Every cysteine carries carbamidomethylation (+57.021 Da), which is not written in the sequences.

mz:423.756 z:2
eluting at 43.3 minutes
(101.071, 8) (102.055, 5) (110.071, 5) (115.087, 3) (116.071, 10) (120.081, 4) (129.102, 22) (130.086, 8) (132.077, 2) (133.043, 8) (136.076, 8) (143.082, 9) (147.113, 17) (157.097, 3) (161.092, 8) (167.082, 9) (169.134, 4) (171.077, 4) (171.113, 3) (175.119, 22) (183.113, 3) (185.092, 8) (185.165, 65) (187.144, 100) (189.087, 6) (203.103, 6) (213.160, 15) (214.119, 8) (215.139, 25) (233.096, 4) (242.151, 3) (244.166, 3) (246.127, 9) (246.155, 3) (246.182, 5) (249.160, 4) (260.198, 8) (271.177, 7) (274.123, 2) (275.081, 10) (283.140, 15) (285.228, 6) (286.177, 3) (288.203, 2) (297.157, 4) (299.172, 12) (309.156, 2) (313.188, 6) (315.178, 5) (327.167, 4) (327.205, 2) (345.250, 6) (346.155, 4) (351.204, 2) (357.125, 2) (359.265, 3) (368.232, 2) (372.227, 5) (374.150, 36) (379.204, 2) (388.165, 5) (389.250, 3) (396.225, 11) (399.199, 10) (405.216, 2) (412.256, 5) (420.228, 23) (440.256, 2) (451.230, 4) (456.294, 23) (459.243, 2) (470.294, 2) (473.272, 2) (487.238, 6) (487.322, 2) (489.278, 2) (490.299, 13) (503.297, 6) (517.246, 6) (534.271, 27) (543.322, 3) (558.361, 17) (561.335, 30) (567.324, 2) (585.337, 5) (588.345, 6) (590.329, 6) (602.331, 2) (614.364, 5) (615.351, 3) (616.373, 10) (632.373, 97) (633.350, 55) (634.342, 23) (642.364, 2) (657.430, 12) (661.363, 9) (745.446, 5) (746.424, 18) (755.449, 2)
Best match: TLAATTLR
Confidence: 99%
Elemental formula: C36H67N11O12
Theoretical neutral mass: 845.4971 Da
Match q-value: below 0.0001
From protein: Band 7 domain-containing protein (g.21155, A0A1B6ENN2)
Location: 143-150
Assignments:
* 175.119 = y1
* 187.144 = a2
* 215.139 = b2
* 271.177 = y2-NH3
* 286.177 = b3
* 288.203 = y2
* 372.227 = y3-NH3
* 389.250 = y3
* 473.272 = y4-NH3
* 490.299 = y4
* 543.322 = y5-H2O
* 561.335 = y5
* 614.364 = y6-H2O
* 615.351 = y6-NH3
* 632.373 = y6

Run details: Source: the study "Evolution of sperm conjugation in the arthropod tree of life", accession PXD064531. Recorded for this sample: organism: Cuerna striata; material: spermatostyles (pooled from several males); extract: SDS-PAGE gel slice, in-gel tryptic digest; fraction: gel slice 3. Protein cleavage by trypsin. The spectra were recorded on Orbitrap Fusion Lumos.